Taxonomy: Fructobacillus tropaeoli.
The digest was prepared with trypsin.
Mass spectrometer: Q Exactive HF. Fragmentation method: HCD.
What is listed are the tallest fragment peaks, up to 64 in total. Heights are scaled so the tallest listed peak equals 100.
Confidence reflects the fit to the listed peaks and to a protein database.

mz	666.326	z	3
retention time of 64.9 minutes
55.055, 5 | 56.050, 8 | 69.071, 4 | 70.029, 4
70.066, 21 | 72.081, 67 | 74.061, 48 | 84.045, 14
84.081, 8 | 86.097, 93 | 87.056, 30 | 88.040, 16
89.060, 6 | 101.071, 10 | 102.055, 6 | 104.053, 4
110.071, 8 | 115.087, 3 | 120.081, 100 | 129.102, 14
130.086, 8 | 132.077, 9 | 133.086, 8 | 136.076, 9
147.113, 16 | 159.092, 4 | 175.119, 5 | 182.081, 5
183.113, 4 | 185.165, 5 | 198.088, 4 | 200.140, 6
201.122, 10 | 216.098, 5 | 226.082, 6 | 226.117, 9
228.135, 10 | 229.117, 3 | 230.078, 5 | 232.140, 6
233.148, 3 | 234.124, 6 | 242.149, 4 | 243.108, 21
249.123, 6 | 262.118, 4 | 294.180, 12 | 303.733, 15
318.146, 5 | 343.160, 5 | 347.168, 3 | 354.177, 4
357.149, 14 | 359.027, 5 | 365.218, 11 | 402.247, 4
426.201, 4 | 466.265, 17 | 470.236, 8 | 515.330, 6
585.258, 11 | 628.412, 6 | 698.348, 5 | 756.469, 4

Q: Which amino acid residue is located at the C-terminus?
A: K = lysine.

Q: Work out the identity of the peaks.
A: y1 (147.113), y1++ (74.061), y2 (294.180), y3 (365.218), y3++ (183.113), y4 (466.265), b2 (243.108), b3 (357.149), b4 (470.236), b5 (585.258), b6 (698.348), y1-H2O (129.102), y1-NH3 (130.086), b2-NH3 (226.082), a1 (87.056), internal-TN-H2O (198.088), internal-NI-CO (200.140), internal-ID-CO (201.122), internal-TN (216.098), internal-NI (228.135), internal-ID (229.117), internal-DN (230.078), internal-NF-CO (234.124), internal-NF (262.118), internal-NID (343.160), immonium E-H2O (84.045), immonium K-NH3 (84.081), immonium L/I (86.097), immonium D (88.040), immonium Q (101.071), immonium E (102.055), immonium F (120.081)

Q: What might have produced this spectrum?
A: NQNIDITNFEDNITAFK
Estimated probability: 99%

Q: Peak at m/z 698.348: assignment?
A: Ion b6 is the peak at m/z 698.348: the first 6 residues (NQNIDI), charge 1+.